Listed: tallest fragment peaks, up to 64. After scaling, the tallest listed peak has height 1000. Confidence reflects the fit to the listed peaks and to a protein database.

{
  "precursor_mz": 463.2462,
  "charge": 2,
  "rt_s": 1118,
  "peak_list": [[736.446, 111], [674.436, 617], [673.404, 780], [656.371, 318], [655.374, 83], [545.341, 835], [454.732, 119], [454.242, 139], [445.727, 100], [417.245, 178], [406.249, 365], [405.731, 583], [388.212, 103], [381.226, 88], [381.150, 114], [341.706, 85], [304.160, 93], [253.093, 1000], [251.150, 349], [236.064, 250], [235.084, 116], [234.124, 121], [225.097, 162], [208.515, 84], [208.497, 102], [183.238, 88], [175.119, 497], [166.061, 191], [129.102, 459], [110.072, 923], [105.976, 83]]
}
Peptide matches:
1. DHQKLER - confident
PTMs: none
Precursor error: +0.1 ppm
Share of listed intensity explained: 64%
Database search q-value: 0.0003
Precursor neutral mass: 924.478 Da
Peak labels:
  253.09 b2+
  110.07 immonium H
  545.34 y4+
  673.40 y5+
  405.73 y6++
  175.12 y1+
  656.37 y5-NH3+
  417.25 y3+
  225.10 a2+
  454.24 precursor-H2O++
  454.73 precursor-NH3++
  235.08 b2-H2O+
  381.15 b3+
  304.16 y2+

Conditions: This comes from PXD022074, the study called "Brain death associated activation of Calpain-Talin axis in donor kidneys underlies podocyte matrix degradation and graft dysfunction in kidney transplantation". The analysed material came from Homo sapiens. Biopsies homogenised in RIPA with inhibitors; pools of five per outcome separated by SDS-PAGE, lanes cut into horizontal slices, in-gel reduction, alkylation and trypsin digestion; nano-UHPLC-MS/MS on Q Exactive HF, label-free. Conditions of this sample: run type: fraction series; material: kidney cortex biopsy, pooled; fraction: gel slice 12. Peptides were generated by digestion with trypsin. These spectra were measured on Q Exactive HF.